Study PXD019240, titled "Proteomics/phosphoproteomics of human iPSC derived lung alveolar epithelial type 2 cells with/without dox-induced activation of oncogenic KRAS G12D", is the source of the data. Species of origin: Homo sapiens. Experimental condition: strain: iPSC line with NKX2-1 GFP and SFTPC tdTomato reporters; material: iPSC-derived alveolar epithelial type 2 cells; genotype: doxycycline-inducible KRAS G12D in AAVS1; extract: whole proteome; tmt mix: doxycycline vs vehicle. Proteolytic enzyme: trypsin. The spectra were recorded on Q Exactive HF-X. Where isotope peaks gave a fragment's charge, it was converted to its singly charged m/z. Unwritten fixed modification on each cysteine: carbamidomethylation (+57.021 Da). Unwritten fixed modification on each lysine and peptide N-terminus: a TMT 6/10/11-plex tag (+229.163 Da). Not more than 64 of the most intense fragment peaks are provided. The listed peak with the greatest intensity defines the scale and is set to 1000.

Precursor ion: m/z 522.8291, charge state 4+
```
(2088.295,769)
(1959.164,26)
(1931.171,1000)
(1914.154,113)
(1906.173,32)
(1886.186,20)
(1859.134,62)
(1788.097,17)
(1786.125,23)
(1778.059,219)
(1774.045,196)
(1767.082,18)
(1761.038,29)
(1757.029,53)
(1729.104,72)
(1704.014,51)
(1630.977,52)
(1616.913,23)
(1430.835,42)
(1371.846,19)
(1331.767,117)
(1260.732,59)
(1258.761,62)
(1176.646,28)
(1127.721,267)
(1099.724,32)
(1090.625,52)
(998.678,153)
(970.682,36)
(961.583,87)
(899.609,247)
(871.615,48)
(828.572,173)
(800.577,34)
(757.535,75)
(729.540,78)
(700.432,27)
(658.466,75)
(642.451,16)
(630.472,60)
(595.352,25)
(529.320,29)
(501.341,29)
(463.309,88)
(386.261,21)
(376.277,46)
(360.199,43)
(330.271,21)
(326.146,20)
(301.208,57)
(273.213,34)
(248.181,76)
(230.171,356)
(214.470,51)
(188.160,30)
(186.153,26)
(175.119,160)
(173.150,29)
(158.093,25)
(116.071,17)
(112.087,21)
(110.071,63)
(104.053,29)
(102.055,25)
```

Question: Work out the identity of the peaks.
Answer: 175.119 = y(1) +R | 360.199 = y(3) +GQ | 961.583 = y(6) +MLK | 1090.625 = y(7) +E | 595.352 = y(8)++ +V | 1260.732 = y(9) +A | 1331.767 = y(10) +A | 1430.835 = y(11) +V | 1788.097 = y(12) +K | 301.208 = b(1) +A | 658.466 = b(2) +K | 757.535 = b(3) +V | 828.572 = b(4) +A | 899.609 = b(5) +A | 998.678 = b(6) +V | 1127.721 = b(7) +E | 1258.761 = b(8) +M | 1371.846 = b(9) +L | 1729.104 = b(10) +K | 1786.125 = b(11) +G | 158.093 = y(1)-NH3 | 700.432 = y(4)-NH3 | 273.213 = a(1) | 630.472 = a(2) | 729.540 = a(3) | 800.577 = a(4) | 871.615 = a(5) | 970.682 = a(6) | 1099.724 = a(7) | 2088.295 = prec | 102.055 = imm. E | 104.053 = imm. M | 112.087 = imm. R-NH3 | 230.171 = tag ion

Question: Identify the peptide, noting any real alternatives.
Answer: AKVAAVEMLKGQR [99%]

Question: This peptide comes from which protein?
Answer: Unconventional myosin-Id (MYO1D, O94832), residues 802 to 814.

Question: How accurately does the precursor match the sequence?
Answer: m/z (calc) = 522.8287; error = +0.7 ppm.